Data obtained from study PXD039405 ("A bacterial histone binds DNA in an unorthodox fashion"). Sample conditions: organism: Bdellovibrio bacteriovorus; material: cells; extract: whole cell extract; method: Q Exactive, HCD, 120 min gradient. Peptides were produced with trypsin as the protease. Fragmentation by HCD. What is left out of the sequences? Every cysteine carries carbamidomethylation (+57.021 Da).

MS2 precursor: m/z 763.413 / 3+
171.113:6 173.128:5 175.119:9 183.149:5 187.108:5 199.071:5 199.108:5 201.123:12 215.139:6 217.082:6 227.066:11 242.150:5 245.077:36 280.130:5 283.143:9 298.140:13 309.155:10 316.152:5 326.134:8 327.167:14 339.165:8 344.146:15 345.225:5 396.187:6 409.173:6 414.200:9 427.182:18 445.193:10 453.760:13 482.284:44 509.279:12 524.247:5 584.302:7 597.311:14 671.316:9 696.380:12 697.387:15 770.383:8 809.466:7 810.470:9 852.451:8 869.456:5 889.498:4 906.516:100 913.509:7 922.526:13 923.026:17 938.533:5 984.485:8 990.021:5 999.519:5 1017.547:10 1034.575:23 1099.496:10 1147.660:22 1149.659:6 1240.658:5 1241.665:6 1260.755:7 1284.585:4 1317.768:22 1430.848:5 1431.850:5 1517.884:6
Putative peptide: EDVTPTQSLGLLQPLVDHGIR
How sure: very strong
PTMs: none
Chemical formula: C100H166N28O33
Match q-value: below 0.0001
Protein match: Uncharacterized protein (B9G79_10575, A0A1Z3N978)
Position in protein: 683-703
Species: Bdellovibrio bacteriovorus
Residues the ladder does not order: E1-D2, P5-Q7, G19-I20
Annotation:
171.113 6 internal LG
173.128 5 internal VT-CO
175.119 9 y1
183.149 5 ?
187.108 5 ?
199.071 5 ?
199.108 5 internal TP
201.123 12 internal VT
215.139 6 ?
217.082 6 a2
227.066 11 b2-H2O
242.150 5 internal LQ
245.077 36 b2
280.130 5 ?
283.143 9 ?
298.140 13 ?
309.155 10 internal PTQ-H2O
316.152 5 a3
326.134 8 b3-H2O
327.167 14 internal PTQ
339.165 8 ?
344.146 15 b3
345.225 5 y3
396.187 6 ?
409.173 6 ?
414.200 9 internal PTQS
427.182 18 b4-H2O
445.193 10 b4
453.760 13 y8 2+
482.284 44 y4
509.279 12 y9-NH3 2+
524.247 5 ?
584.302 7 internal PTQSLG
597.311 14 y5
671.316 9 ?
696.380 12 y6
697.387 15 ?
770.383 8 ?
809.466 7 y7
810.470 9 ?
852.451 8 ?
869.456 5 ?
889.498 4 y8-NH3
906.516 100 y8
913.509 7 ?
922.526 13 y17 2+
923.026 17 y17 2+ iso1
938.533 5 ?
984.485 8 ?
990.021 5 ?
999.519 5 ?
1017.547 10 y9-NH3
1034.575 23 y9
1099.496 10 ?
1147.660 22 y10
1149.659 6 ?
1240.658 5 ?
1241.665 6 ?
1260.755 7 y11
1284.585 4 ?
1317.768 22 y12
1430.848 5 y13
1431.850 5 y13 iso1
1517.884 6 y14